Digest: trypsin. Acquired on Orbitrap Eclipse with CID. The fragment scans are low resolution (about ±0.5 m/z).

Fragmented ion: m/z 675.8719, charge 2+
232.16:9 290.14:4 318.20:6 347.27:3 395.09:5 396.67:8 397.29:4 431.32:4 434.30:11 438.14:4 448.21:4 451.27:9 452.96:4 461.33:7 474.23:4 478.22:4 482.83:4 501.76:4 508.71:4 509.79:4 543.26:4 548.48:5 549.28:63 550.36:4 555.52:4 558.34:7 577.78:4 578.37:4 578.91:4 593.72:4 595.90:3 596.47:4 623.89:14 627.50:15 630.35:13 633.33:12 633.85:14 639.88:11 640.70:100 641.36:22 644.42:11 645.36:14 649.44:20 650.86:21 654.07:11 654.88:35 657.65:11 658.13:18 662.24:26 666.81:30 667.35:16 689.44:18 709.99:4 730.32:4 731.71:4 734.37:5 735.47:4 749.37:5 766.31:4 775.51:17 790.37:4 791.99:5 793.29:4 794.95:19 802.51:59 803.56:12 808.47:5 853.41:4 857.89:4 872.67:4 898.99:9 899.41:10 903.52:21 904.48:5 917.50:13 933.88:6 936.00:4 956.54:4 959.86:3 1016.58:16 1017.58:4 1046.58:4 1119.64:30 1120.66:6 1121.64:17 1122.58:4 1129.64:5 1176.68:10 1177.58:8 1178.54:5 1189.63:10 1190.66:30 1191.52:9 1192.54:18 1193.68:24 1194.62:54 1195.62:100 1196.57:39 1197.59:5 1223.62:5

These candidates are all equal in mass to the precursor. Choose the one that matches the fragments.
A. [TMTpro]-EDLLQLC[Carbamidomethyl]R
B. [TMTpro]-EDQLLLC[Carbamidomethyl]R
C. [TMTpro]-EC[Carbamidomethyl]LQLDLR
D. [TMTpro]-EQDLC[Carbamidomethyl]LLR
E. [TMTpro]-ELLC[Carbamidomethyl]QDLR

Candidate A. b and y ion matches: 11 for A, 9 for B, 4 for C, 5 for D and 3 for E.

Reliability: high
Assignments:
448.21 y3
689.44 y5
802.51 y6
917.50 y7
434.30 b1
549.28 b2
662.24 b3
775.51 b4
903.52 b5
1016.58 b6
1176.68 b7
318.20 y2-NH3
431.32 y3-NH3
558.34 y4-H2O
644.42 b3-H2O
645.36 b3-NH3
666.81 parent-H2O++
550.36 b2 isotope
803.56 y6 isotope
904.48 b5 isotope
1017.58 b6 isotope
1177.58 b7 isotope